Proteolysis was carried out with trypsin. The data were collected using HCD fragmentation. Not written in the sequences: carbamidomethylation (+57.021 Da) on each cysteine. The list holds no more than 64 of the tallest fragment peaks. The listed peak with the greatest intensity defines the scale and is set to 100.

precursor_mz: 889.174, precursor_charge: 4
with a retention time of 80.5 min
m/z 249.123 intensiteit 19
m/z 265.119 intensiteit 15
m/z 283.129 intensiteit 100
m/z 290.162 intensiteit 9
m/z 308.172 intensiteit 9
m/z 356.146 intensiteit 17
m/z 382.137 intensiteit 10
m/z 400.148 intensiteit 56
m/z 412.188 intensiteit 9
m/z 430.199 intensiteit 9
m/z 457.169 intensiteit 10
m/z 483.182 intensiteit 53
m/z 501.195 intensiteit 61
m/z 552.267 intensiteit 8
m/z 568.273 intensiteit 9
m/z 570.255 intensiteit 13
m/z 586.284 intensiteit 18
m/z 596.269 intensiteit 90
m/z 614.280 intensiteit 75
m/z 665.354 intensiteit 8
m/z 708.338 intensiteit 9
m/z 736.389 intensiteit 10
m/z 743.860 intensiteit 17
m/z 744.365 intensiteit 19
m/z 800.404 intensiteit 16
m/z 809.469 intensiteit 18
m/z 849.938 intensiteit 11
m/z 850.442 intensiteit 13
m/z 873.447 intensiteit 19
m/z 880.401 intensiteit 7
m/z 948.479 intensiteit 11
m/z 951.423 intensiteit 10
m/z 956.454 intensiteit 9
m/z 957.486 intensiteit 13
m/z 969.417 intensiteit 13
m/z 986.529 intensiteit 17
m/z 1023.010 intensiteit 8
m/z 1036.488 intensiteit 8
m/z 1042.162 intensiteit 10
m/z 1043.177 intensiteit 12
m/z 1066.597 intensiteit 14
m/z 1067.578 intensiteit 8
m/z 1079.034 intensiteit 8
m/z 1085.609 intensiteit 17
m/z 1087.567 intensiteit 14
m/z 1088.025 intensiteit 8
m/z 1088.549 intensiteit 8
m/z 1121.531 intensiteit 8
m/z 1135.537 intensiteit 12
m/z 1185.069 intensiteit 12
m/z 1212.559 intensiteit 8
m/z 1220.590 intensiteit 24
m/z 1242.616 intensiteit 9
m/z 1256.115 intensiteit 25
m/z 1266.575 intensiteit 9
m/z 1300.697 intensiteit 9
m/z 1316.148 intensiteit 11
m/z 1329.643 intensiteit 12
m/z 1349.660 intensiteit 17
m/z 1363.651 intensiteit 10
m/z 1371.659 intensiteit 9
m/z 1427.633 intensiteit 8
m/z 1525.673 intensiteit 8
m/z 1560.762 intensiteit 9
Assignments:
y2	283.129
y3	430.199
y11	1266.575
b3	400.148
b4	501.195
b5	614.280
b8	969.417
b12	1349.660
b13^2	743.860
b14^2	800.404
b15^2	849.938
b17^2	957.486
b18^2	1023.010
b28^3	1042.162
y2-H2O	265.119
y3-H2O	412.188
b3-H2O	382.137
b4-H2O	483.182
b5-H2O	596.269
b17-H2O^2	948.479
b20-H2O^2	1135.537
a5	586.284
int(FT)	249.123
int(HVA)	308.172
int(PEE)	356.146
int(PEEPV)	552.267
int(PEEPVL)	665.354
b13^2 isotope	744.365
b15^2 isotope	850.442
Top hit: MMHTIPEEPVLAHIVSQMENESNQHVAAFTY - probable, 90%
PTMs: none
Molecular formula: C155H237N41O49S3
Explained intensity: 64%
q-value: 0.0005
Measured neutral mass: 3552.667 Da
Specificity: one end was not made by the enzyme
Order not fixed by the main ion series: M1-H3, P6-E8, P9-A12, S16-Q17, E19-N20, E21-A28, T30-Y31